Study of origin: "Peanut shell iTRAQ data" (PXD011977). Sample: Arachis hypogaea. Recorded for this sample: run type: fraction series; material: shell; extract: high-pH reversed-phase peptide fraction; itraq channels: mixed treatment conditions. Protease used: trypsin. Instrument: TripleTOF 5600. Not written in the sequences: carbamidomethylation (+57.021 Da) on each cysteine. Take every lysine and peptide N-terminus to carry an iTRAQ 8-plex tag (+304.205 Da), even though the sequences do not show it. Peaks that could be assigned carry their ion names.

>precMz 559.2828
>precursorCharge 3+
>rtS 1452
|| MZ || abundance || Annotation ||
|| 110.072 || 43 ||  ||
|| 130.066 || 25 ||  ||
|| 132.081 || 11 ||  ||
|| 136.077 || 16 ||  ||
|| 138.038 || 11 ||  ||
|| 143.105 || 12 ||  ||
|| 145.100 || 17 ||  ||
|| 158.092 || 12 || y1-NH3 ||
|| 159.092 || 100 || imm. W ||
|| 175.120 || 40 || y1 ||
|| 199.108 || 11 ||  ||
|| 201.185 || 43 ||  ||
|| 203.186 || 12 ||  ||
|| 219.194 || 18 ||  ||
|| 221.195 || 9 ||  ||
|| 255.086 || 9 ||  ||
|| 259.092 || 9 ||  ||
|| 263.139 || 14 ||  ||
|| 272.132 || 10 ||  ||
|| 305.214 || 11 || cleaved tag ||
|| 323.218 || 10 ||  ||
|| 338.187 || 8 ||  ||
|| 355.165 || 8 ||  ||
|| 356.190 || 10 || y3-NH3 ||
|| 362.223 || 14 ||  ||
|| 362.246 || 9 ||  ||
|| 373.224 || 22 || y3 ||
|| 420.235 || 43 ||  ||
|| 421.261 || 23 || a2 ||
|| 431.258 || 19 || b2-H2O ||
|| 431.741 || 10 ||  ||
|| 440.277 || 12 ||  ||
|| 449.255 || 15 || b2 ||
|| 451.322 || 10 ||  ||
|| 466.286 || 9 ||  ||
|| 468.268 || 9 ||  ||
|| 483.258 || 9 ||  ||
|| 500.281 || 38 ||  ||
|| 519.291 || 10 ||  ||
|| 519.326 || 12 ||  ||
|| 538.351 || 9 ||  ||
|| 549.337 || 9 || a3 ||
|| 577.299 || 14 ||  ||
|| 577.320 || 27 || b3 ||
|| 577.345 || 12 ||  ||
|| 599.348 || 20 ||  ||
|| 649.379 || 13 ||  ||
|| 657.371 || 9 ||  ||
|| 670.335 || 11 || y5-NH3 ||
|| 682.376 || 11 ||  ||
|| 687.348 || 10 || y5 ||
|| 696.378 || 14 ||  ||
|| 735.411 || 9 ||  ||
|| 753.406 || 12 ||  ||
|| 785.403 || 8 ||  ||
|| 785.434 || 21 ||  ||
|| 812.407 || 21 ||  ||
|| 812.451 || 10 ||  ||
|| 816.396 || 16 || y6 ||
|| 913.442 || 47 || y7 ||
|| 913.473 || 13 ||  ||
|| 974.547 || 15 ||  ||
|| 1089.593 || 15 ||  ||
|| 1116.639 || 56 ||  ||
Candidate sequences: {"GSQWPEQWPTR": 0.99}
Modified residues: only the fixed ones; Formula: C69[13C]7H110N21[15N]O21; Calculated mass: 1674.8421 Da; Explained intensity: 33%; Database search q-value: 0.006; Protein: Methyltransferase (Ahy_A10g048378, A0A445B4Z9); Location: 571-581; Species: Arachis hypogaea; Measured neutral mass: 1674.827 Da